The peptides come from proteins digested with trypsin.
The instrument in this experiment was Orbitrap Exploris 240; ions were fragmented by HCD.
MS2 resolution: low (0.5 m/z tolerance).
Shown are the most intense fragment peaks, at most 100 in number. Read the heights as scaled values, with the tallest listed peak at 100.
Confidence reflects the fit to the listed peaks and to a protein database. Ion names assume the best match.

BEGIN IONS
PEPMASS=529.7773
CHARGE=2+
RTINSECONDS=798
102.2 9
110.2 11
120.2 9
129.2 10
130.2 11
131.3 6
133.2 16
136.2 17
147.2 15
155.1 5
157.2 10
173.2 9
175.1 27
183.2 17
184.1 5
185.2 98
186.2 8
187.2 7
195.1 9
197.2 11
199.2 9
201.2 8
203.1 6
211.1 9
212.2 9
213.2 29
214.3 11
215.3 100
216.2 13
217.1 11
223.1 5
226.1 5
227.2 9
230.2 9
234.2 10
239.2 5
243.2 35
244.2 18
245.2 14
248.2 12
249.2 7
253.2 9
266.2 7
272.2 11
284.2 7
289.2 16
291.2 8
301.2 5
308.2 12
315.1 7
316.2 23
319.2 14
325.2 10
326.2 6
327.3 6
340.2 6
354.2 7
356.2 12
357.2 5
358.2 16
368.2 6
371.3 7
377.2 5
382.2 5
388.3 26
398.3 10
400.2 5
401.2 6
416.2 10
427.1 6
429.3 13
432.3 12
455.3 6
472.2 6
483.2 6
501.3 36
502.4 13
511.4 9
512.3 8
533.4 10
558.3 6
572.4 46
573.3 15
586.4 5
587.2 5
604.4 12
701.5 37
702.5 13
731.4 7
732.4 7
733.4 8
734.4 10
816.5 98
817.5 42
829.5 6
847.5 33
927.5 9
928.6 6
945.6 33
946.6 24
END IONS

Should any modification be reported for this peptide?
No, none to report.

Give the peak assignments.
y1 +R = 175.1, y2 +N = 289.2, y3 +V = 388.3, y4 +L = 501.3, y5 +A = 572.4, y6 +E = 701.5, y7 +D = 816.5, y8 +E = 945.6, b2 +LE = 243.2, b3 +D = 358.2, b5 +EA = 558.3, y1-18 = 157.2, y2-17 = 272.2, y3-17 = 371.3, y8-18 = 927.5, b3-18 = 340.2, a2 = 215.3, y4 iso1 = 502.4, y5 iso1 = 573.3, y6 iso1 = 702.5, y7 iso1 = 817.5, y8-18 iso1 = 928.6, y8 iso1 = 946.6

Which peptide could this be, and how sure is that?
1) LEDEALVNR (prob. 99%)